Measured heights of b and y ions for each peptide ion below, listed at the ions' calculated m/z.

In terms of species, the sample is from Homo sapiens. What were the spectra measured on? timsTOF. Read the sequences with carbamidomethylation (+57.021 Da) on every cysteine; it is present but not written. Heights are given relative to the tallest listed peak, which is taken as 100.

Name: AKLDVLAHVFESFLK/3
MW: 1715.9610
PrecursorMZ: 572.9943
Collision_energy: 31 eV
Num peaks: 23
313.223 40 b3
424.753 68 b8++
494.297 30 y4
503.771 66 y8++
527.319 21 b5
539.290 62 y9++
595.832 45 y10++
612.343 44 b11++
623.340 32 y5
640.403 31 b6
645.366 62 y11++
655.859 34 b12++
702.880 37 y12++
711.440 36 b7
759.422 100 y13++
770.408 40 y6
848.499 18 b8
869.477 48 y7
947.567 23 b9
1006.536 33 y8
1077.573 17 y9
1094.636 24 b10
1457.779 17 b13

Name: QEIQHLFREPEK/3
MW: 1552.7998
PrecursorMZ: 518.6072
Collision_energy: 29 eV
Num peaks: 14
276.155 58 y2
371.193 43 b3
373.208 51 y3
459.756 68 y7++
499.251 34 b4
528.285 67 y8++
592.315 100 y9++
648.857 44 y10++
658.352 37 y5
704.354 40 b11++
713.378 67 y11++
805.420 53 y6
918.504 28 y7
1055.563 37 y8

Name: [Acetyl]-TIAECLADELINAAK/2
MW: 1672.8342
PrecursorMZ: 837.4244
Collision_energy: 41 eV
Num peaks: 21
257.150 82 b2
289.187 29 y3
328.187 28 b3
403.230 34 y4
457.229 25 b4
516.314 97 y5
617.260 100 b5
629.398 37 y6
730.344 30 b6
758.441 34 y7
801.381 21 b7
873.468 33 y8
916.408 36 b8
944.505 40 y9
1045.451 14 b9
1057.589 35 y10
1158.535 26 b10
1217.620 60 y11
1271.619 44 b11
1346.662 24 y12
1417.699 24 y13

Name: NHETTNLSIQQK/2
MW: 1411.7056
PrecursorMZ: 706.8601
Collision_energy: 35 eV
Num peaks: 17
252.109 64 b2
381.152 44 b3
403.230 61 y3
482.199 51 b4
516.314 85 y4
583.247 54 b5
603.346 93 y5
697.290 35 b6
716.430 50 y6
810.374 41 b7
830.473 100 y7
897.406 38 b8
931.521 53 y8
1010.490 32 b9
1032.568 39 y9
1161.611 77 y10
1266.607 50 b11

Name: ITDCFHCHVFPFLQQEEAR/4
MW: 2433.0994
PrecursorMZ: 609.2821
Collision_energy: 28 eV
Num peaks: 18
246.156 22 y2
375.199 34 y3
380.683 54 y6++
504.241 51 y4
536.210 74 b8++
559.285 23 y9++
585.745 83 b9++
632.300 69 y5
659.279 74 b10++
760.358 41 y6
774.324 42 b6
781.339 100 b12++
837.881 53 b13++
873.442 45 y7
901.911 67 b14++
934.355 30 b7
1071.413 41 b8
1317.550 21 b10

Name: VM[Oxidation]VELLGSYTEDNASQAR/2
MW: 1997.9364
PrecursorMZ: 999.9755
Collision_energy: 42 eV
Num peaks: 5
461.247 92 y4
701.390 46 b6
890.396 42 y8
1298.561 100 y12
1411.645 42 y13

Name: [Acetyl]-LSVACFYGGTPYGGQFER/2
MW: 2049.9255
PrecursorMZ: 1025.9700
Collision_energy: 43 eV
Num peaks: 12
413.239 64 b4
579.289 98 y4
720.339 61 b6
883.402 73 b7
940.423 42 b8
953.448 86 y8
1054.495 44 y9
1098.492 57 b10
1111.517 100 y10
1168.538 85 y11
1331.601 58 y12
1478.670 42 y13

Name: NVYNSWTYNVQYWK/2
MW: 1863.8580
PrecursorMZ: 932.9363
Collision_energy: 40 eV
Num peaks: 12
214.119 100 b2
333.192 51 y2
496.255 92 y3
578.257 53 b5
837.425 93 y6
1000.489 88 y7
1101.536 35 y8
1287.616 65 y9
1374.648 50 y10
1488.691 44 y11
1532.680 61 b12
1651.754 55 y12

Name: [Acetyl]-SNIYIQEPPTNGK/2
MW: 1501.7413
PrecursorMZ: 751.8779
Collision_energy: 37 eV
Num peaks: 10
318.177 40 y3
357.177 77 b3
419.225 36 y4
520.240 59 b4
613.330 87 y6
742.373 39 y7
870.432 100 y8
890.425 29 b7
983.516 62 y9
1146.579 34 y10